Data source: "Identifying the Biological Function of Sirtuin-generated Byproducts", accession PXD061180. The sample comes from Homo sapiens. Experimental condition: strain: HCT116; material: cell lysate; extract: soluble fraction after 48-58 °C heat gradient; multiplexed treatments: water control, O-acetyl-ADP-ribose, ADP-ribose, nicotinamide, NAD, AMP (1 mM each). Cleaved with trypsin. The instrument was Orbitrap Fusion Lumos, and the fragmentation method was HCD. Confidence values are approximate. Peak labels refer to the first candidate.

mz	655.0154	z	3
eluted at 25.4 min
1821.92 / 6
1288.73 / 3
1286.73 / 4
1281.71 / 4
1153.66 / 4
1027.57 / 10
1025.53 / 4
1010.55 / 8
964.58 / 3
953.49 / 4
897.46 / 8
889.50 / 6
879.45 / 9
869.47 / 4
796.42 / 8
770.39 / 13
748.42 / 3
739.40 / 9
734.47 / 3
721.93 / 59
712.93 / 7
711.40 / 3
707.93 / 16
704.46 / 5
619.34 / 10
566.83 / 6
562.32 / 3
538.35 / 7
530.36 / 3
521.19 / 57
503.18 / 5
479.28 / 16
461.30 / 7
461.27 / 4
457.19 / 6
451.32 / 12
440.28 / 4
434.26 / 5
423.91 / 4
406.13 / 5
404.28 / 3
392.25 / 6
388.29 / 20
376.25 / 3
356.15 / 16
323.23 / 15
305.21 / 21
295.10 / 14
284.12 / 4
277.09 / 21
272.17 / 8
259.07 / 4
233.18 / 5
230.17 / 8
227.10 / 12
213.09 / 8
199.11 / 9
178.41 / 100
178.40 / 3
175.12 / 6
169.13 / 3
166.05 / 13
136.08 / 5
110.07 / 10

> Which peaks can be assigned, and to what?
166.05 is y1+; 295.10 is y2+; 521.19 is y4+; 953.49 is y5+; 392.25 is b1+; 479.28 is b2+; 739.40 is b4+; 796.42 is b5+; 897.46 is b6+; 1010.55 is b7+; 721.93 is b8++; 277.09 is y2-H2O+; 406.13 is y3-H2O+; 457.19 is y4-CH4SO+; 503.18 is y4-H2O+; 889.50 is y5-CH4SO+; 461.27 is b2-H2O+; 879.45 is b6-H2O+; 712.93 is b8-H2O++; 711.40 is a4+; 869.47 is a6+; 356.15 is int PEE; 704.46 is int GTLK(+304.21); 964.58 is int PYGTLK(+304.21); 136.08 is imm. Y; 305.21 is cleaved tag

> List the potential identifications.
(+304.21)-SSPYGTLK(+304.21)PEEM(+15.99)
Confidence: 0.99
Lower-ranked matches: nothing close

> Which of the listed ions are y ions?
y1, y2, y4 and y5.

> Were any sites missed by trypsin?
It has none.